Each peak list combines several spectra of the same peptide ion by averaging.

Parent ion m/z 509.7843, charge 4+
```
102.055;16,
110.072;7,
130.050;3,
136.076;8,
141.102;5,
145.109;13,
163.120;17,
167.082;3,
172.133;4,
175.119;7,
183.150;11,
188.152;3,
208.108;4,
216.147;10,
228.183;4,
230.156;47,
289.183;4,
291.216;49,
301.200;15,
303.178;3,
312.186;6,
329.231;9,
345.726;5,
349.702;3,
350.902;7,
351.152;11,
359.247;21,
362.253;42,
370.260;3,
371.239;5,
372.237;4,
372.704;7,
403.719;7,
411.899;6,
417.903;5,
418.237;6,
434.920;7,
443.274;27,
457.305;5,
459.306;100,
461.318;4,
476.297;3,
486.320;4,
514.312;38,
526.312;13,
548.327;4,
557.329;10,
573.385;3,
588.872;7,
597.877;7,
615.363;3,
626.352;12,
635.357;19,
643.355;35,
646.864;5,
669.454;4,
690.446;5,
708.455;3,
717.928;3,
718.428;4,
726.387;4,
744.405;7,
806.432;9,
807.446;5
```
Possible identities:
1) (itraq4)-ALNAETPK(itraq4)SS(ph)PLPAK(itraq4) (high)
2) (itraq4)-ALNAETPK(itraq4)S(ph)SPLPAK(itraq4) (very low)
These differ only in where the modification sits.
Modifications: an iTRAQ 4-plex tag on the N-terminus, an iTRAQ 4-plex tag on K8, phosphorylation on S10 and an iTRAQ 4-plex tag on K15; Calculated mass: 2035.1080 Da; Share of listed intensity explained: 62%; Organism: Mus musculus; Order not fixed by the main ion series: P7-K8, S9-L12
Fragment ions (first sequence): 459.306 (y3), 291.216 (y1), 230.156 (y3^2), 362.253 (y2), 514.312 (b4), 643.355 (b5), 443.274 (b3), 635.357 (b10-H3PO4^2), 102.055 (imm. E), 145.109 (cleaved tag), 557.329 (b8^2), 216.147 (b1), 329.231 (b2), 744.405 (b6), 597.877 (y9-H3PO4^2), 646.864 (y9^2), 548.327 (b8-H2O^2), 726.387 (b6-H2O), 486.320 (a4), 188.152 (a1), 370.260 (internal PK(itraq4)), 615.363 (a5)

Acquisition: Organism(s): Mus musculus. Ion dissociation was performed by HCD.